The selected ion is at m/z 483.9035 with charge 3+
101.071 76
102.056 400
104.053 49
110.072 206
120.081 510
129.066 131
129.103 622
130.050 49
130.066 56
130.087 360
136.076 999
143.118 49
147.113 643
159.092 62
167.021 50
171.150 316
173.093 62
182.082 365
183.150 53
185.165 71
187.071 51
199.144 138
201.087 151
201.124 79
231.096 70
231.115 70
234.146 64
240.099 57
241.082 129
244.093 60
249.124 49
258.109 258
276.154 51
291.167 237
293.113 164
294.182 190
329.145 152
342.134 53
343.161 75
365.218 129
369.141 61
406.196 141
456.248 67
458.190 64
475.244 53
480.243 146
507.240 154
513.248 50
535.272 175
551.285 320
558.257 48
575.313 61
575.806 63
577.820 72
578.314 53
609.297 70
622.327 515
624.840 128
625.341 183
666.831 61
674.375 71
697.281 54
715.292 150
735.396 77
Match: AQ[Deamidated]QEQELAADAFK - 0.98
Theoretical neutral mass: 1448.6783 Da; Matched intensity: 48%; Source protein: Glucosidase 2 subunit beta (PRKCSH, P14314); Position in protein: 207-219
Ions assigned:
ion	m/z
Imm-Q	101.071
Imm-E	102.056
Imm-F	120.081
y1-18	129.103
y1-17	130.087
y1	147.113
a2	173.093
b2	201.087
AAD internal	258.109
y2	294.182
b3	329.145
y3	365.218
b4	458.190
y4	480.243
y5	551.285
y6	622.327
b6-18	697.281
b6	715.292
y7	735.396

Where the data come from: Organism of origin: Homo sapiens. The sample: material: colorectal tissue, microdissected cells (FFPE); clinical group: normal mucosa. Protease: trypsin. How were the ions fragmented? By HCD.